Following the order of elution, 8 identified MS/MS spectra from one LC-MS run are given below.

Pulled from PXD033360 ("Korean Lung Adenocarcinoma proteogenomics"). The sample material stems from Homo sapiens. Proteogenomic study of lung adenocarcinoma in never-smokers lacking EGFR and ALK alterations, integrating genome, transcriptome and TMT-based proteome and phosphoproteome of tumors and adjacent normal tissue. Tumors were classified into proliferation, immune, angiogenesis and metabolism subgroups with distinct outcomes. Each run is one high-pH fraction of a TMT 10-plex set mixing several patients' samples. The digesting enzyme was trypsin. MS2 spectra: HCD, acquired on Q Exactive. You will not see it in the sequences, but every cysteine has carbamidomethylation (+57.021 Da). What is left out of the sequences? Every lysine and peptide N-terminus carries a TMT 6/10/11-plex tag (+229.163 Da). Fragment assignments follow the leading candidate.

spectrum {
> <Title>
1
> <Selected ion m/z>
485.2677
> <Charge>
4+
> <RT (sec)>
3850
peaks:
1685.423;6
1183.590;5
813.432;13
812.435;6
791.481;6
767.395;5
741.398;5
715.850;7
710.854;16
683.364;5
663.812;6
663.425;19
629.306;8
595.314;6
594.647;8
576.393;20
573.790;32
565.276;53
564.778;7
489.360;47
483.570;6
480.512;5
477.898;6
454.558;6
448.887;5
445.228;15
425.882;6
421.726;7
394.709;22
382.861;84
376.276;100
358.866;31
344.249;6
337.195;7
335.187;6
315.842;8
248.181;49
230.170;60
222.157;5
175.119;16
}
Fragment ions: 376.276 y1 | 489.360 y2 | 576.393 y3 | 663.425 y4 | 791.481 y5 | 337.195 b4^2+ | 394.709 b5^2+ | 573.790 b8^2+ | 382.861 b8^3+ | 454.558 b10^3+ | 483.570 b11^3+ | 767.395 y12-H2O^2+ | 564.778 b8-H2O^2+ | 565.276 b8-NH3^2+ | 629.306 b9-NH3^2+ | 715.850 b11-H2O^2+ | 480.512 prec-H2O^4+ | 230.170 intact tag
Best match: RGTEDRSDQSSLK picked at isotope +1
Estimated probability: 0.99
Other candidates: nothing close
Modified residues: only the fixed ones; Monoisotopic mass: 1936.0380 Da; Organism: Homo sapiens; Measured neutral mass: 1937.042 Da (M+1 peak)

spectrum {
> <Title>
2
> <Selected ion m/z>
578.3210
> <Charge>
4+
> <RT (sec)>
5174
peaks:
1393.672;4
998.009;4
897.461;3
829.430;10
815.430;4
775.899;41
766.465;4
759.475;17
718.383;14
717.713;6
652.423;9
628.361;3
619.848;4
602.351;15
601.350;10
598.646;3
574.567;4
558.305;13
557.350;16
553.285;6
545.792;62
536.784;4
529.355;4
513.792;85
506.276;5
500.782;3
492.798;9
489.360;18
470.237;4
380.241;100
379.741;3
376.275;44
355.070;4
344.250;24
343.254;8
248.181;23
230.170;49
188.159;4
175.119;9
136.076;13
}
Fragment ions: 376.275 y1 | 489.360 y2 | 652.423 y3 | 766.465 y4 | 775.899 y10^2+ | 759.475 b3 | 380.241 b3^2+ | 492.798 b5^2+ | 628.361 b7^2+ | 829.430 b10^2+ | 553.285 b10^3+ | 619.848 b7-NH3^2+ | 136.076 immonium Y | 230.170 intact tag
Best match: GKDPQRDCQNYIK picked at isotope +1
Estimated probability: 0.99
Other candidates: nothing close
Modified residues: only the fixed ones; Monoisotopic mass: 2308.2566 Da; Organism: Homo sapiens; Measured neutral mass: 2309.255 Da (M+1 peak)

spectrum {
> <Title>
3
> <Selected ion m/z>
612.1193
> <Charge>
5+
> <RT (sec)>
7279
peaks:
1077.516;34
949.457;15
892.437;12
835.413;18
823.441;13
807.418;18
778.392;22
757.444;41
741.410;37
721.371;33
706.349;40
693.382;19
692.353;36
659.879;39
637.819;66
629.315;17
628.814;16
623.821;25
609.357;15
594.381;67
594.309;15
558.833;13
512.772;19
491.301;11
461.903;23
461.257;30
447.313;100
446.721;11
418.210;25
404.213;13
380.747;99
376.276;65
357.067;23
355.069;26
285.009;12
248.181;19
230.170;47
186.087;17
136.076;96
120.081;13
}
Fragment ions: 376.276 y1 | 491.301 y2 | 380.747 y4^2+ | 558.833 y7^2+ | 609.357 y8^2+ | 659.879 y9^2+ | 741.410 y10^2+ | 512.772 b8^2+ | 594.309 b9^2+ | 637.819 b10^2+ | 706.349 b11^2+ | 628.814 b10-H2O^2+ | 136.076 immonium Y | 230.170 intact tag | 629.315 b10-H2O^2+ M+1
Best match: QGPGPSRDYSHYYTTIQDLRDK picked at isotope +1
Estimated probability: 0.99
Other candidates: nothing close
Modified residues: only the fixed ones; Monoisotopic mass: 3054.5565 Da; Organism: Homo sapiens; Measured neutral mass: 3055.560 Da (M+1 peak)

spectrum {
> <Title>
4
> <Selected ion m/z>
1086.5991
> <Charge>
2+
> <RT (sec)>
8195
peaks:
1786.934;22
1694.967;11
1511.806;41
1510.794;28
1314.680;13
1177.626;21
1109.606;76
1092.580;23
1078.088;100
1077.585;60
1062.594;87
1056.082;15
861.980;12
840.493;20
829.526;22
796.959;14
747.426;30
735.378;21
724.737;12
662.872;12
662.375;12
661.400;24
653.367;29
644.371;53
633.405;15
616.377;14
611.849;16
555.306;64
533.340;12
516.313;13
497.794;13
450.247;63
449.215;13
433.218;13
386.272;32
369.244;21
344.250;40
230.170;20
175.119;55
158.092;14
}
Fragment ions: 175.119 y1 | 450.247 y4 | 735.378 y7 | 1062.594 y10 | 1177.626 y11 | 1314.680 y12 | 1510.794 y14 | 386.272 b1 | 533.340 b2 | 661.400 b3 | 1109.606 b7 | 611.849 b8^2+ | 662.375 b9^2+ | 747.426 b11^2+ | 796.959 b12^2+ | 158.092 y1-NH3 | 433.218 y4-NH3 | 516.313 b2-NH3 | 644.371 b3-NH3 | 840.493 b5-NH3 | 1092.580 b7-NH3 | 653.367 b9-H2O^2+ | 633.405 a3 | 1077.585 prec-NH3^2+ | 449.215 internal PVHD | 230.170 intact tag | 662.872 b9^2+ M+1 | 1078.088 prec-NH3^2+ M+1 | 1511.806 y14 M+1
Best match: RFQPVHDLTIGVEFGAR picked at isotope +1
Estimated probability: 0.99
Other candidates: nothing close
Modified residues: only the fixed ones; Monoisotopic mass: 2170.1850 Da; Measured neutral mass: 2171.184 Da (M+1 peak)

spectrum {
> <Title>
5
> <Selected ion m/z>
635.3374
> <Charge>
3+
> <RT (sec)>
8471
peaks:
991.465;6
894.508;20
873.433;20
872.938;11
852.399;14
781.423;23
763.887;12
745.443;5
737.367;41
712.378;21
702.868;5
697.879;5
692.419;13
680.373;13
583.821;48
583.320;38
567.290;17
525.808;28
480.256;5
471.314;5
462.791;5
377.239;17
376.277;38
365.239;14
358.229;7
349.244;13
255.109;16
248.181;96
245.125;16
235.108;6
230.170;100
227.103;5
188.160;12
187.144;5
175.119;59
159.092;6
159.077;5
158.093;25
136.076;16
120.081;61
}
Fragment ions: 175.119 y1 | 480.256 y4 | 567.290 y5 | 680.373 y6 | 781.423 y7 | 894.508 y8 | 525.808 y9^2+ | 583.320 y10^2+ | 377.239 b1 | 737.367 b5 | 852.399 b6 | 158.093 y1-NH3 | 245.125 y2-NH3 | 991.465 b7-NH3 | 702.868 b11-H2O^2+ | 349.244 a1 | 159.077 internal TG | 235.108 internal SF | 120.081 immonium F | 230.170 intact tag | 583.821 y10^2+ M+1
Best match: FTGSDDRLTLSFASR picked at isotope +2
Estimated probability: 0.99
Other candidates: nothing close
Modified residues: only the fixed ones; Monoisotopic mass: 1900.9846 Da; Organism: Homo sapiens; Measured neutral mass: 1902.990 Da (M+2 peak)

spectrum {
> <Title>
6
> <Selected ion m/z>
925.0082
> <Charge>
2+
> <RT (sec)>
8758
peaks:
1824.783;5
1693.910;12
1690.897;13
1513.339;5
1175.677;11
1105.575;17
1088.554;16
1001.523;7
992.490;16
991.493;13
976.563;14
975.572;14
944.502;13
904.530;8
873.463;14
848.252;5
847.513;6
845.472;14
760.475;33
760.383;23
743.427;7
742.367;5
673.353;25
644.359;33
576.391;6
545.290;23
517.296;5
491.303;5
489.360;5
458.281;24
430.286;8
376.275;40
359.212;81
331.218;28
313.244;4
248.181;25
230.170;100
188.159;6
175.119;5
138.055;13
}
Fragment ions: 489.360 y2 | 576.391 y3 | 760.475 y5 | 847.513 y6 | 904.530 y7 | 975.572 y8 | 1175.677 y10 | 359.212 b1 | 545.290 b2 | 673.353 b3 | 760.383 b4 | 873.463 b5 | 944.502 b6 | 1001.523 b7 | 1088.554 b8 | 742.367 b4-H2O | 331.218 a1 | 517.296 a2 | 845.472 a5 | 230.170 intact tag
Best match: EWQSLAGSPSSKL picked at isotope +1
Estimated probability: 0.90
Other candidates: nothing close
Modified residues: only the fixed ones; Monoisotopic mass: 1847.0195 Da; Organism: Homo sapiens; Measured neutral mass: 1848.002 Da (M+1 peak)

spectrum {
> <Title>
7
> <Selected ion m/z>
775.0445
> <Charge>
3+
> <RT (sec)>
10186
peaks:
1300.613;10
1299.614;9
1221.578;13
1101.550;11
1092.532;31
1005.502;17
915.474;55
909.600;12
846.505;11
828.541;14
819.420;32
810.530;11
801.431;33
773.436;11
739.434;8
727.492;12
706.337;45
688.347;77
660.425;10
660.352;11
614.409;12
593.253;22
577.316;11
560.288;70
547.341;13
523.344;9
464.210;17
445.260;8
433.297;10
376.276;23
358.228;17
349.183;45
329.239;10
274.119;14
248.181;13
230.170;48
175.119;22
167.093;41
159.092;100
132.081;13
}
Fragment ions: 175.119 y1 | 349.183 y3 | 464.210 y4 | 593.253 y5 | 706.337 y6 | 819.420 y7 | 1005.502 y8 | 1092.532 y9 | 1221.578 y10 | 358.228 b1 | 445.260 b2 | 560.288 b3 | 688.347 b4 | 801.431 b5 | 915.474 b6 | 1101.550 b7 | 1299.614 b9-H2O | 1300.613 b9-NH3 | 660.352 a4 | 773.436 a5 | 274.119 internal SW | 159.092 immonium W | 230.170 intact tag
Best match: QSDQINWESWLLEDSSR picked at isotope +1
Estimated probability: 0.99
Other candidates: nothing close
Modified residues: only the fixed ones; Monoisotopic mass: 2321.1127 Da; Organism: Homo sapiens; Measured neutral mass: 2322.112 Da (M+1 peak)

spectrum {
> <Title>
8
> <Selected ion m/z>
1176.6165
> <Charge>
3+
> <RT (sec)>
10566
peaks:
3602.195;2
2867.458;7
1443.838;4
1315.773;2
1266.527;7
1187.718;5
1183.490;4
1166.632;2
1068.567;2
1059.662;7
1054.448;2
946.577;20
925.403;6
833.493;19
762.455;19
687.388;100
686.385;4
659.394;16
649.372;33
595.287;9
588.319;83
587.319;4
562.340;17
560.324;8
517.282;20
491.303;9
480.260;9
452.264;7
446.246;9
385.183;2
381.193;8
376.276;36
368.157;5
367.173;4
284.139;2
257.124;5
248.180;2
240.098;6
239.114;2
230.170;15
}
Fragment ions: 376.276 y1 | 491.303 y2 | 562.340 y3 | 649.372 y4 | 762.455 y5 | 833.493 y6 | 946.577 y7 | 1059.662 y8 | 1187.718 y9 | 1315.773 y10 | 1443.838 y11 | 446.246 b2 | 517.282 b3 | 588.319 b4 | 687.388 b5 | 1166.632 b9 | 560.324 a4 | 659.394 a5 | 257.124 internal QQ | 284.139 internal PW | 381.193 internal PPW | 385.183 internal QQQ | 480.260 internal VPPW | 595.287 internal PPWVD | 230.170 intact tag
Best match: SEAAVPPWVDTNDEETIQQQILALSADK picked at isotope +1
Estimated probability: 0.98
Other candidates: nothing close
Modified residues: only the fixed ones; Monoisotopic mass: 3525.8245 Da; Organism: Homo sapiens; Measured neutral mass: 3526.828 Da (M+1 peak)